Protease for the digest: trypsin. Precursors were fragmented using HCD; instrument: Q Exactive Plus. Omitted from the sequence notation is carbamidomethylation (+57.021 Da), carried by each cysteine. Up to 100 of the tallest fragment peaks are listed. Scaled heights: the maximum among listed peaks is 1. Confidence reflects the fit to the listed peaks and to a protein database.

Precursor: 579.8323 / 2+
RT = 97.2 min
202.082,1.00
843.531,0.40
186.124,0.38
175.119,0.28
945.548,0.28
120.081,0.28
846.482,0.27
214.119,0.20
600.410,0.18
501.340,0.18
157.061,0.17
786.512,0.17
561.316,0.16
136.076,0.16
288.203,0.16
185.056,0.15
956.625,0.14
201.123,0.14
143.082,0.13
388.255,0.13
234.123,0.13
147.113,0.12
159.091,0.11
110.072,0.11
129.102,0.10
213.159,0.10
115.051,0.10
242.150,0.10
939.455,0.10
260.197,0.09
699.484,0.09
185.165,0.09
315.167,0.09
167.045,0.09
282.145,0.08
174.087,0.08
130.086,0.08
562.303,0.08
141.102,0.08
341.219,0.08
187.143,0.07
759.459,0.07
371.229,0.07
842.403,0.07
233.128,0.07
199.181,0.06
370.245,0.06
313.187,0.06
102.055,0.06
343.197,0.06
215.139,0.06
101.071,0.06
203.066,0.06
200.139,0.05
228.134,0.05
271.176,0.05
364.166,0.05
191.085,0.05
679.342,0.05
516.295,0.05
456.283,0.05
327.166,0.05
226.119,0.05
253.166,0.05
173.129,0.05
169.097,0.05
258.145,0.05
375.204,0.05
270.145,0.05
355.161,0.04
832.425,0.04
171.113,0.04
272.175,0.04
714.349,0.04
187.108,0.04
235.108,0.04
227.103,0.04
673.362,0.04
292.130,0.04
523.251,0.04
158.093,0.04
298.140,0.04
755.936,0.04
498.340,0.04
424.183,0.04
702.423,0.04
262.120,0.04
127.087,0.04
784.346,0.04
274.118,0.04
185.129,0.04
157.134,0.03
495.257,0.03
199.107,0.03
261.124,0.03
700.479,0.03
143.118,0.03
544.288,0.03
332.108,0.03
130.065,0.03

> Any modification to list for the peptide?
Nope.

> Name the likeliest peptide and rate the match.
NVVSGGFPIIR
How sure: probable

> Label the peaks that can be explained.
175.119 -> y1; 288.203 -> y2; 498.340 -> y4; 702.423 -> y6; 846.482 -> y8; 945.548 -> y9; 214.119 -> b2; 313.187 -> b3; 158.093 -> y1-NH3; 271.176 -> y2-NH3; 186.124 -> a2; 262.120 -> internal-GGF; 343.197 -> internal-VVSG; 120.081 -> imm. F
Probably co-isolated: SNLGSVVLQLK, 2+, precursor 579.35. Ions: 147.113 -> y1; 202.082 -> b2; 260.197 -> y2; 315.167 -> b3; 388.255 -> y3; 501.340 -> y4; 600.410 -> y5; 786.512 -> y7; 843.531 -> y8